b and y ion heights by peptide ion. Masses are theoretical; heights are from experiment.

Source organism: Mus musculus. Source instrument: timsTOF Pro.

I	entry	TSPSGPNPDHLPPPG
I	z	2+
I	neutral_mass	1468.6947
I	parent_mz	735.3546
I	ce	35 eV
#mz|Height|Annotation
373.172|1.00|b4
367.198|0.74|y4
829.420|0.60|y8
732.367|0.53|y7
641.289|0.49|b7
1103.512|0.47|b11
480.282|0.34|y5
943.463|0.31|y9
1097.537|0.26|y11
1040.516|0.20|y10
990.428|0.19|b10
END

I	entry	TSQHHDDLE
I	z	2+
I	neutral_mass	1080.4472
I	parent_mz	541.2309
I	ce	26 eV
#mz|Height|Annotation
491.198|1.00|y4
765.316|0.96|y6
591.263|0.88|b5
821.317|0.88|b7
706.290|0.61|b6
934.401|0.40|b8
628.257|0.29|y5
893.375|0.25|y7
980.407|0.25|y8
454.204|0.13|b4
END

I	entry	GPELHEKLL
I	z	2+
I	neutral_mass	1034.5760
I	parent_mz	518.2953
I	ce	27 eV
#mz|Height|Annotation
373.281|1.00|y3
791.405|0.96|b7
752.466|0.79|y6
534.267|0.65|b5
502.324|0.50|y4
639.382|0.48|y5
397.208|0.36|b4
663.310|0.30|b6
881.509|0.29|y7
904.489|0.10|b8
END

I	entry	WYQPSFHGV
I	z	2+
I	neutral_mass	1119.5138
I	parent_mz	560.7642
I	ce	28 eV
#mz|Height|Annotation
643.320|1.00|y6
934.442|0.26|y8
771.378|0.25|y7
312.167|0.22|y3
459.235|0.21|y4
546.267|0.15|y5
662.293|0.13|b5
478.208|0.08|b3
350.150|0.07|b2
575.261|0.03|b4
END

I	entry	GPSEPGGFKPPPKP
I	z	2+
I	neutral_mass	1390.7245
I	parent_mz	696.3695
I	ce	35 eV
#mz|Height|Annotation
535.324|1.00|y5
371.156|0.80|b4
468.209|0.66|b5
1021.583|0.44|y10
438.271|0.19|y4
END